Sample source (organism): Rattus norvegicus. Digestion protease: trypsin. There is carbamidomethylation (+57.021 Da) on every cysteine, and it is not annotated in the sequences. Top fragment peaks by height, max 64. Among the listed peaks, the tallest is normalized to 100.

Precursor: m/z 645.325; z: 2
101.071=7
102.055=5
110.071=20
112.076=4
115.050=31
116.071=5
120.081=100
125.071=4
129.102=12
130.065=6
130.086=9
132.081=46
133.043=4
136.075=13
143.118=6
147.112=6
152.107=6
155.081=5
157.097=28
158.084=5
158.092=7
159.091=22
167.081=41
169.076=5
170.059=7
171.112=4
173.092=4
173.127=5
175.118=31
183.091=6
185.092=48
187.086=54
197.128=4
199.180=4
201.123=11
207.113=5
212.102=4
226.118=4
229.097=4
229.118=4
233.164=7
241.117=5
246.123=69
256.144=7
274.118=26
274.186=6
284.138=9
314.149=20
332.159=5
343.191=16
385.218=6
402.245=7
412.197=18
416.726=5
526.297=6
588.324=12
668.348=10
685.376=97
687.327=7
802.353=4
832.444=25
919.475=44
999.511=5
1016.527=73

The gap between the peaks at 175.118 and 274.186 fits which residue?
The two peaks differ by 99.068; this matches valine (V), residue mass 99.068.

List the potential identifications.
SWPSFPWQVR
Match confidence: 0.99

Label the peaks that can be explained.
101.071 [imm. Q], 120.081 [imm. F], 157.097 [PS-CO internal], 158.092 [y1-NH3], 159.091 [imm. W], 167.081 [PS-H2O internal], 175.118 [y1], 185.092 [PS internal], 246.123 [a2], 256.144 [WP-CO internal], 274.118 [b2], 274.186 [y2], 284.138 [WP internal], 314.149 [PSF-H2O internal], 332.159 [PSF internal], 343.191 [y5²⁺], 385.218 [y3-NH3], 402.245 [y3], 412.197 [PWQ internal], 416.726 [y6²⁺], 588.324 [y4], 668.348 [y5-NH3], 685.376 [y5], 832.444 [y6], 919.475 [y7], 999.511 [y8-NH3], 1016.527 [y8]